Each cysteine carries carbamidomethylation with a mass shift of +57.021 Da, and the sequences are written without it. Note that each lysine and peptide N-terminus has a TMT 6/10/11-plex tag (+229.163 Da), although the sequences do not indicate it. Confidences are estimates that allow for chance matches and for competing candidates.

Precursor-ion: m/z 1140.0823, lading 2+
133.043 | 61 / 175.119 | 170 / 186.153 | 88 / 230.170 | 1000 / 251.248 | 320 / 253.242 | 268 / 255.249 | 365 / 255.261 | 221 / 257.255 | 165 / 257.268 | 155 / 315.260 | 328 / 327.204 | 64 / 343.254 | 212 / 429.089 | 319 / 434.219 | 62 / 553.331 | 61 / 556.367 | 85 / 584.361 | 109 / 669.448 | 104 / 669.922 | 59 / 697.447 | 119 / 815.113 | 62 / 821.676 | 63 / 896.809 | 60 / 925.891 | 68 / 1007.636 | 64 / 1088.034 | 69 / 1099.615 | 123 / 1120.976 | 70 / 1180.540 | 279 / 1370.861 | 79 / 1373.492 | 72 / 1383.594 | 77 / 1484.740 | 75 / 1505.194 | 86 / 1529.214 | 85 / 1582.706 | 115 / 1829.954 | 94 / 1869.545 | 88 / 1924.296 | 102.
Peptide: IGPSILSSDLSCLGSECVR (0.90)
Elemental formula: C92[13C]4H164N25[15N]O33S2; Monoisotopic mass: 2278.1500 Da; Mass error: +0.0 ppm; Explained intensity: 46%; Stretches of unproven order: G2-S4, L6-D9, L10-E16, C17-V18
Explained peaks:
133.043 | 61 "immonium C(cam)" / 175.119 | 170 "y1" / 186.153 | 88 "?" / 230.170 | 1000 "tag ion" / 251.248 | 320 "?" / 253.242 | 268 "?" / 255.249 | 365 "?" / 255.261 | 221 "?" / 257.255 | 165 "?" / 257.268 | 155 "?" / 315.260 | 328 "a1" / 327.204 | 64 "?" / 343.254 | 212 "b1" / 429.089 | 319 "?" / 434.219 | 62 "y3" / 553.331 | 61 "?" / 556.367 | 85 "a4" / 584.361 | 109 "b4" / 669.448 | 104 "a5" / 669.922 | 59 "?" / 697.447 | 119 "b5" / 815.113 | 62 "?" / 821.676 | 63 "?" / 896.809 | 60 "?" / 925.891 | 68 "?" / 1007.636 | 64 "?" / 1088.034 | 69 "?" / 1099.615 | 123 "b9" / 1120.976 | 70 "?" / 1180.540 | 279 "y10" / 1370.861 | 79 "?" / 1373.492 | 72 "?" / 1383.594 | 77 "?" / 1484.740 | 75 "?" / 1505.194 | 86 "?" / 1529.214 | 85 "?" / 1582.706 | 115 "y14" / 1829.954 | 94 "?" / 1869.545 | 88 "?" / 1924.296 | 102 "?".

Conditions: The analysed material came from Cyprinodon variegatus. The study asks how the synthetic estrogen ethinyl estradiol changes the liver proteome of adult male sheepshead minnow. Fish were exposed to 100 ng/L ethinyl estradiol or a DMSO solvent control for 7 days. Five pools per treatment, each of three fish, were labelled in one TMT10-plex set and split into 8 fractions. Sample details: run type: fraction series; material: liver; sex: male; TMT mix: 5 ethinyl estradiol 100 ng/L pools and 5 solvent control (DMSO) pools; time: 7 days exposure. Digestion protease: trypsin. These spectra were measured on LTQ Orbitrap Elite.